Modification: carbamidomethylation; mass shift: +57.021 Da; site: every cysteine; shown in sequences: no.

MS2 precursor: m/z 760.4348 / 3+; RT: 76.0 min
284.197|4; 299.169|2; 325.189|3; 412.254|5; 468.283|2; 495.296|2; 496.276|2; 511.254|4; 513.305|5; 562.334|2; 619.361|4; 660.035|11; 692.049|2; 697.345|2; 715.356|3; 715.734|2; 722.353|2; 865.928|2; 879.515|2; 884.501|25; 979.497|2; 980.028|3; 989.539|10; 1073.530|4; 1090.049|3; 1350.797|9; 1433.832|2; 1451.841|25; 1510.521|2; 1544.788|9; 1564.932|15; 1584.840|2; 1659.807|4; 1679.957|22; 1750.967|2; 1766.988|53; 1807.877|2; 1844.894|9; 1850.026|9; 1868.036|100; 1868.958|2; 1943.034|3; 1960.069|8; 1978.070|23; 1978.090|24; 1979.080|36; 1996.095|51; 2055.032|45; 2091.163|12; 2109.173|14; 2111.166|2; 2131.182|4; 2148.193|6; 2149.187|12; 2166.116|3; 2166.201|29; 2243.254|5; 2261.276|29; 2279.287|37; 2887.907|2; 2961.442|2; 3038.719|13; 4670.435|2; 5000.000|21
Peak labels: y9 2+ 562.334, y10 2+ 619.361, y11 1350.797, y12 1451.841, y13 1564.932, y14 1679.957, y16 1868.036, y17 1996.095, y18 2109.173, y19 2166.201, b3 284.197, b4 412.254, b5 513.305, b7 715.356, b16 1766.988, y7-NH3 879.515, y12-H2O 1433.832, y16-H2O 1850.026, y17-H2O 1978.090, y17-NH3 1979.080, y17-H2O 2+ 989.539, y18-H2O 2091.163, y19-H2O 2148.193, y19-NH3 2149.187, b5-H2O 495.296, b5-NH3 496.276, b7-H2O 697.345, b18-NH3 1960.069, precursor 2279.287, internal-GIQ 299.169
Call: LGIQTSDLTLNNLLNRPIQR, probability 99%
Mods: none | Molecular formula: C98H171N31O31 | Calculated mass: 2278.2757 Da | Precursor mass error: +3.0 ppm | Residues whose order the peaks leave open: N12-R16, P17-R20

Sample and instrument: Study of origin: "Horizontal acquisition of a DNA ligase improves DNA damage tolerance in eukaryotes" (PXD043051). The sample material stems from Adineta vaga. The sample: material: whole animal soluble protein extract. Digestion enzyme: trypsin. These spectra were measured on timsTOF Pro.